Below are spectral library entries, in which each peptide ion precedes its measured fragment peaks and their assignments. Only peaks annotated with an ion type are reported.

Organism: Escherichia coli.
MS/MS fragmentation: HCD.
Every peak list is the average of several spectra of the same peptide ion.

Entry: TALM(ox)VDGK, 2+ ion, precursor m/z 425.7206
72.081 27 immonium V
74.060 34 a1
84.081 61 immonium K-NH3
86.097 100 immonium L/I
101.107 3 immonium K
129.102 61 y1-H2O
130.086 25 y1-NH3
145.097 89 a2
147.113 30 y1
155.081 3 b2-H2O
157.133 12 int AL-CO
173.092 36 b2
185.128 7 int AL
186.123 7 y2-H2O
187.107 4 y2-NH3
204.134 36 y2
283.139 3 y5²⁺
286.176 3 b3
301.150 5 y3-H2O
319.160 21 y3
400.218 4 y4-H2O
418.226 12 y4
How sure: 0.99